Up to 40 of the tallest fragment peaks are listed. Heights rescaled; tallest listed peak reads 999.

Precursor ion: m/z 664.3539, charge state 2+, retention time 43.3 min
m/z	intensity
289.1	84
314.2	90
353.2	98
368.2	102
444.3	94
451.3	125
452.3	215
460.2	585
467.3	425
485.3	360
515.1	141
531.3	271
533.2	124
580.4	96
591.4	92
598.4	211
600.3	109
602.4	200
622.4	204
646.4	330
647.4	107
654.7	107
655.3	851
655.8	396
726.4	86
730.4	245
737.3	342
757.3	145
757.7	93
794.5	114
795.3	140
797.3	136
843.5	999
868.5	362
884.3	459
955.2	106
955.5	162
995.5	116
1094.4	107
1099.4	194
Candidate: AVNTVIQAAGNNR
Match confidence: high, 99%
Modified residues: none | Formula: C54H94N20O19 | Theoretical neutral mass: 1326.7004 Da | Source protein: Uncharacterized protein (AB1Y20_003256, A0AB34JCT0) | Location: 1657-1669 | Protein's organism: Prymnesium parvum | Residues the ladder does not order: A1-V5, G10-N11, N12-R13
Assignments:
843.5	y8+
655.3	prec-H2O++
460.2	y4+
467.3	b5-H2O+
868.5	b9+
485.3	b5+
531.3	y5+
730.4	y7+
598.4	b6+
602.4	y6+
797.3	b8+
368.2	b4-H2O+
580.4	b6-H2O+
726.4	b7+
289.1	y2+

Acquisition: Organism of origin: Prymnesium parvum. Sample conditions: strain: 12B1; material: lyophilized cell pellet; extract: tryptic peptides (urea/SDS lysate). Enzymatic digestion was performed using trypsin. Note that the data were acquired on Orbitrap Fusion with CID fragmentation. Fragments were measured at unit resolution, so match them within 0.5 m/z.